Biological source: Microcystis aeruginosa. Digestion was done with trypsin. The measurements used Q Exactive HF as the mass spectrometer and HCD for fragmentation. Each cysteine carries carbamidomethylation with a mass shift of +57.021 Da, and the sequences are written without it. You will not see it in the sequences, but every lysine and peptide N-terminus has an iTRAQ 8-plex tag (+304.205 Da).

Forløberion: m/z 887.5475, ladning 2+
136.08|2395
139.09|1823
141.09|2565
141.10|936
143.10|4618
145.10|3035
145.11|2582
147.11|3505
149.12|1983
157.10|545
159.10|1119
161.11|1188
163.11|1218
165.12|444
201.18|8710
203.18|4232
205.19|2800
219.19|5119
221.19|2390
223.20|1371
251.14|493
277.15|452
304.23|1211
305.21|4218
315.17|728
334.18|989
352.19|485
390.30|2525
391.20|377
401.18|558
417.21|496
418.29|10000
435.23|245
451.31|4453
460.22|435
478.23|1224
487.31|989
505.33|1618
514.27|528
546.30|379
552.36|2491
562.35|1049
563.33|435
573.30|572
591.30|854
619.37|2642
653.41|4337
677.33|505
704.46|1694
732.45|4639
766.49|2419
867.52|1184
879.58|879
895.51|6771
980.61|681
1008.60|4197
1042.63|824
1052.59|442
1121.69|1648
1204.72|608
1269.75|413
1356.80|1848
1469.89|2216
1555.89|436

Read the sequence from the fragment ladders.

The 2+ precursor at m/z 887.5475 corresponds to a neutral mass of 1773.080 Da.

The y series goes from the C-terminus, and its starting value is water plus a proton (19.018):
y1 451.31: +432.29 = K(+304.21)
y2 552.36: +101.05 = T
y3 653.41: +101.05 = T
y4 766.49: +113.08 = L/I
y5 879.58: +113.09 = L/I
y6 1042.63: +163.05 = Y
y? 1269.75: +227.12 = a mass that would fit A + R, or L/I + N, or Q + V
y? 1356.80: +87.05 = S
Gap from the last y ion to MH+: 417.29 = L/I with the terminal +304.21

b ions read from the N-terminal end; the starting point is a proton (1.007):
b1 418.29: +417.28 = L/I with the terminal +304.21
b2 505.33: +87.04 = S
b3 562.35: +57.02 = G
b4 619.37: +57.02 = G
b5 732.45: +113.08 = L/I
b6 895.51: +163.06 = Y
b7 1008.60: +113.09 = L/I
b8 1121.69: +113.09 = L/I
MH+ minus water minus the last b ion: 634.39 = a gap that this step does not resolve

Result: ISGGLYIITTK, 1773.086 Da (calculated). Caveat: nothing in these steps tells L from I.

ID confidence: 0.99
Fragment assignments: 451.31: y1, 552.36: y2, 653.41: y3, 766.49: y4, 879.58: y5, 1042.63: y6, 1269.75: y9, 1356.80: y10, 418.29: b1, 505.33: b2, 562.35: b3, 619.37: b4, 732.45: b5, 895.51: b6, 1008.60: b7, 1121.69: b8, 487.31: b2-18, 1204.72: b9-18, 390.30: a1, 704.46: a5, 867.52: a6, 277.15: internal LY, 315.17: internal SGGL, 391.20: internal GGLY, 136.08: imm Y, 305.21: tag ion